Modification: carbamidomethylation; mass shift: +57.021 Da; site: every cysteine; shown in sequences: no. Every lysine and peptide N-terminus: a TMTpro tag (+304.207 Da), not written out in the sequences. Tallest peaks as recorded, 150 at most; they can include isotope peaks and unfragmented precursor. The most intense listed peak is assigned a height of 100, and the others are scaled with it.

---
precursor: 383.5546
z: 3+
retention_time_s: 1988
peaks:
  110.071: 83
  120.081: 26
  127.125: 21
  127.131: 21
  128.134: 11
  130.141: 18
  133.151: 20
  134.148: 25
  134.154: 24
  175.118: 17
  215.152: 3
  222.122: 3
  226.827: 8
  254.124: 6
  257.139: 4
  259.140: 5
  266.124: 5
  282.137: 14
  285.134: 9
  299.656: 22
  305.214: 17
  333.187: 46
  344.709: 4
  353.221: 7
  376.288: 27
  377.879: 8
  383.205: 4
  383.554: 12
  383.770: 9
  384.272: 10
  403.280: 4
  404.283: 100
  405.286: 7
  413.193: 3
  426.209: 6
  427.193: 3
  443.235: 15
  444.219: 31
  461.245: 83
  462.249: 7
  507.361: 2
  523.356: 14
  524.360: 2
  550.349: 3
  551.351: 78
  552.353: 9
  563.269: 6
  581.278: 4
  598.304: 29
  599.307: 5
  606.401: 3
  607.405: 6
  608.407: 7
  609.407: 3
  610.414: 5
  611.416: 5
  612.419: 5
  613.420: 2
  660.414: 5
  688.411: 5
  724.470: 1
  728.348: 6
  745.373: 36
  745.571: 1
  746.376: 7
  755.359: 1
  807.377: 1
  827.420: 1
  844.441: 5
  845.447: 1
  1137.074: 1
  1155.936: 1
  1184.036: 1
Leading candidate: VFHQGTR [0.99]
Mods: only the fixed ones
Monoisotopic mass: 1147.6423 Da
Precursor error: -0.3 ppm
Explained intensity: 86%
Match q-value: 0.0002
Precursor neutral mass: 1147.642 Da
Stretches of unproven order: G5-T6
Peaks accounted for:
ion	m/z
imm. H	110.071
imm. F	120.081
reporter ion	127.125
reporter ion	127.131
reporter ion	128.134
reporter ion	130.141
reporter ion	133.151
reporter ion	134.148
reporter ion	134.154
y1	175.118
y4-H2O++	222.122
FH-CO internal	257.139
y2-NH3	259.140
HQ internal	266.124
FH internal	285.134
y5++	299.656
intact tag	305.214
y3	333.187
b3++	344.709
a1	376.288
precursor-NH3+++	377.879
precursor+++	383.554
b1	404.283
b1 isotope	405.286
FHQ internal	413.193
y4-H2O	443.235
y4-NH3	444.219
y4	461.245
y4 isotope	462.249
a2	523.356
a2 isotope	524.360
b2	551.351
b2 isotope	552.353
y5-NH3	581.278
y5	598.304
y5 isotope	599.307
a3	660.414
b3	688.411
y6-NH3	728.348
y6	745.373
y6 isotope	746.376

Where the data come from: Proteins were digested with trypsin. Instrument for these spectra: Orbitrap Fusion Lumos.